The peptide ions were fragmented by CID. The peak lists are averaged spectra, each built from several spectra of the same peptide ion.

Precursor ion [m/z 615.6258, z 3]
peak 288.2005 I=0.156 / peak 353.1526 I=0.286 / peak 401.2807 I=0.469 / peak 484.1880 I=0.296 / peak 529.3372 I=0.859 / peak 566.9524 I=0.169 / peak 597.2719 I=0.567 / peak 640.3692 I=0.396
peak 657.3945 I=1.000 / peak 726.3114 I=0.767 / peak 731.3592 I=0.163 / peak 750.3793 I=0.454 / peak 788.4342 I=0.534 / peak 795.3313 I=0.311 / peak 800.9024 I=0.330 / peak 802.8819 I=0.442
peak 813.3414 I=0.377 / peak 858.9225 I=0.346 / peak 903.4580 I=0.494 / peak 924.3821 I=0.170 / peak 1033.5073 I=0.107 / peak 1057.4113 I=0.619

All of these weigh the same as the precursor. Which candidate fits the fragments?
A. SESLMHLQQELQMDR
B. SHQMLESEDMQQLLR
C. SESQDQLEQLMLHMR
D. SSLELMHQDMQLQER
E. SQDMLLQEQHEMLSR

B, that is, SHQMLESEDMQQLLR. A count of matched b and y ions gives 0 for A, 12 for B, 0 for C, 0 for D and 0 for E.

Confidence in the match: 0.99
Explained peaks:
288.2005  y(2)
353.1526  b(3)
401.2807  y(3)
484.1880  b(4)
529.3372  y(4)
597.2719  b(5)
640.3692  y(5)-NH3
657.3945  y(5)
726.3114  b(6)
788.4342  y(6)
795.3313  b(7)-H2O
813.3414  b(7)
903.4580  y(7)
924.3821  b(8)-H2O
1057.4113  b(9)